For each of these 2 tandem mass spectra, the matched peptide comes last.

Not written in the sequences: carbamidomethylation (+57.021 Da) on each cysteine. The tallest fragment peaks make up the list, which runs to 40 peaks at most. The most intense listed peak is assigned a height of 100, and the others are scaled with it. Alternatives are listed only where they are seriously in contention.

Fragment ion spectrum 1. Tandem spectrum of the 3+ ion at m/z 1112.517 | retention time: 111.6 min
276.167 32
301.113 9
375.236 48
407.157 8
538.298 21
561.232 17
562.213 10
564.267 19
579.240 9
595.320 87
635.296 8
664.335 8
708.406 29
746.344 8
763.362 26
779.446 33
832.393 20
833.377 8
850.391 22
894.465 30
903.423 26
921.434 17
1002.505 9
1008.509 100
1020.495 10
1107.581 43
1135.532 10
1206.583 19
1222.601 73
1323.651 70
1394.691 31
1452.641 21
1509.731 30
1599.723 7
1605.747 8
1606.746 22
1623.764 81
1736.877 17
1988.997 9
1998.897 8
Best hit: QN[+0.9840]YTALASAVDAMDFINDATDVNDALGYVTR, 95%; Q[+0.9840]NYTALASAVDAMDFINDATDVNDALGYVTR, 5%
Interpreted peaks, taking the likeliest candidate:
276.167 32 y2
301.113 9 internal-NDA
375.236 48 y3
407.157 8 b3
538.298 21 y4
561.232 17 b5-H2O
562.213 10 b5-NH3
564.267 19 n/a
579.240 9 b5
595.320 87 y5
635.296 8 n/a
664.335 8 n/a
708.406 29 y6
746.344 8 b7-NH3
763.362 26 b7
779.446 33 y7
832.393 20 b8-H2O
833.377 8 b8-NH3
850.391 22 b8
894.465 30 y8
903.423 26 b9-H2O
921.434 17 b9
1002.505 9 b10-H2O
1008.509 100 y9
1020.495 10 b10
1107.581 43 y10
1135.532 10 b11
1206.583 19 b12
1222.601 73 y11
1323.651 70 y12
1394.691 31 y13
1452.641 21 b14
1509.731 30 y14
1599.723 7 b15
1605.747 8 y15-H2O
1606.746 22 y15-NH3
1623.764 81 y15
1736.877 17 y16
1988.997 9 n/a
1998.897 8 n/a

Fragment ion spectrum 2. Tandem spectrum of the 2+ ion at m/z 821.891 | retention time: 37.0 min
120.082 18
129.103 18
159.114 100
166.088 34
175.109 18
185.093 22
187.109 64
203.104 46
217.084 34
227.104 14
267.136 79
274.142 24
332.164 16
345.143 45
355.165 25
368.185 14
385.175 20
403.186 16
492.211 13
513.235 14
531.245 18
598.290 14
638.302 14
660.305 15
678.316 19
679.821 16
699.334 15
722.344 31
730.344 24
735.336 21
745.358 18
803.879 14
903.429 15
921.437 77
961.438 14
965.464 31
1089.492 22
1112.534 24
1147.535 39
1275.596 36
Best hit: SVSEQFKDPEQTTF, 99%
Interpreted peaks:
120.082 18 imm F
129.103 18 n/a
159.114 100 a2
166.088 34 y1
175.109 18 internal-TT-CO
185.093 22 internal-TT-H2O
187.109 64 b2
203.104 46 internal-TT
217.084 34 internal-SE
227.104 14 internal-PE
267.136 79 y2
274.142 24 b3
332.164 16 n/a
345.143 45 internal-SEQ
355.165 25 internal-PEQ
368.185 14 y3
385.175 20 b4-H2O
403.186 16 b4
492.211 13 internal-SEQF
513.235 14 b5-H2O
531.245 18 b5
598.290 14 n/a
638.302 14 b11++
660.305 15 b6-H2O
678.316 19 b6
679.821 16 b12-H2O++
699.334 15 n/a
722.344 31 y6
730.344 24 b13-H2O++
735.336 21 n/a
745.358 18 n/a
803.879 14 n/a
903.429 15 b8-H2O
921.437 77 b8
961.438 14 n/a
965.464 31 y8
1089.492 22 n/a
1112.534 24 y9
1147.535 39 b10
1275.596 36 b11

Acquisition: The sample derives from Homo sapiens. Method used for fragmentation: HCD.